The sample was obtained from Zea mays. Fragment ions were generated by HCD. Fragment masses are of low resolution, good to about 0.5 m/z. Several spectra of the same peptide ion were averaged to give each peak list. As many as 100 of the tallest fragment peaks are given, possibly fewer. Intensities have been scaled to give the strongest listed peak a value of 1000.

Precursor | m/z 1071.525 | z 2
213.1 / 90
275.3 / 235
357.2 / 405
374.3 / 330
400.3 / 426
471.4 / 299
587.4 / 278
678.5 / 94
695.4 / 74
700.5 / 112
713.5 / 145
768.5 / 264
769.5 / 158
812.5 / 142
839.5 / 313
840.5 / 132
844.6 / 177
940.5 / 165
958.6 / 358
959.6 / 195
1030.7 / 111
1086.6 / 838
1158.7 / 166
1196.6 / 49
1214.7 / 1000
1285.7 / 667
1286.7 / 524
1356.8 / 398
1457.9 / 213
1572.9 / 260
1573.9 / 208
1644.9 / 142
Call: DAAVAAADTAAGAGADAGQAAAVQK [strong, 90%]
Mods: none; Matched intensity: 86%; Cleavages seen: 11 of 24; Stretches of unproven order: D1-V4, G12-A13, G14-A15, D16-Q19, Q24-K25
Peak identities: y2 275.3; b4 357.2; y3 374.3; a5 400.3; a6 471.4; y6 587.4; b9-H2O 768.5; b9-H2O M+1 769.5; b10-H2O 839.5; b10-H2O M+1 840.5; y10-H2O 940.5; y10 958.6; y10 M+1 959.6; y12 1086.6; y14-H2O 1196.6; y14 1214.7; y15 1285.7; y15 M+1 1286.7; y16 1356.8; y17 1457.9; y18 1572.9; y18 M+1 1573.9